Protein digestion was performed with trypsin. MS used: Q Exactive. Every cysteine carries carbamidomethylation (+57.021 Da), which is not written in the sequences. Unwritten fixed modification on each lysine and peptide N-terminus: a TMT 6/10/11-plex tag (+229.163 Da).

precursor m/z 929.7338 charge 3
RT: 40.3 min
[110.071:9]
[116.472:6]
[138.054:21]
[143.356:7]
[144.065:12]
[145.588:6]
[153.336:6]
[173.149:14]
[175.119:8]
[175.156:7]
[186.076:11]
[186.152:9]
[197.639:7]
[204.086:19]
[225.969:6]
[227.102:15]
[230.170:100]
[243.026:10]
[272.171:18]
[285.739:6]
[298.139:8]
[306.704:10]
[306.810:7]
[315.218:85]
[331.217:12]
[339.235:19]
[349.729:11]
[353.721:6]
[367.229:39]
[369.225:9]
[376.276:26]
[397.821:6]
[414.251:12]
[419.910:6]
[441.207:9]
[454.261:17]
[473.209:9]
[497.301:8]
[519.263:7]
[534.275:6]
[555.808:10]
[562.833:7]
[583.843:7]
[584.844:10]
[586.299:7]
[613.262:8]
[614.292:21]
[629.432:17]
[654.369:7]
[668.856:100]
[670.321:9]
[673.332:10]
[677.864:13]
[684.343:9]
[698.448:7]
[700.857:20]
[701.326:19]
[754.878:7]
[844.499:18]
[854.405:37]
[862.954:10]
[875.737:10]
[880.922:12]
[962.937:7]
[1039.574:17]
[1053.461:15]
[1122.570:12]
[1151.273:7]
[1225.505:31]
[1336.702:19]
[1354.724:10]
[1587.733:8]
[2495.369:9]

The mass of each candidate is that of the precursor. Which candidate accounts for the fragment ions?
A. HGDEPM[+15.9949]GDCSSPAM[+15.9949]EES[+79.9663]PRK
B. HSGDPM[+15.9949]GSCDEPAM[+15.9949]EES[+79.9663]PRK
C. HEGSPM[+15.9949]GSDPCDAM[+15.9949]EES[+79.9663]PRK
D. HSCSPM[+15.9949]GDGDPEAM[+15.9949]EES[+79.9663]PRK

Answer D: HSCSPM[+15.9949]GDGDPEAM[+15.9949]EES[+79.9663]PRK.

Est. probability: 99%
Fragment assignments: immonium H 110.071, intact tag 230.170, internal PEA 298.139, y3-NH3++ 306.704, y3++ 315.218, a1 339.235, y4-H3PO4++ 349.729, b1 367.229, y1 376.276, y5-H3PO4++ 414.251, b2 454.261, b6++ 473.209, a3 586.299, b3 614.292, y3 629.432, a4 673.332, y4-H3PO4 698.448, y10-H3PO4++ 700.857, b4 701.326, b8-CH4SO 1053.461, b10-CH4SO 1225.505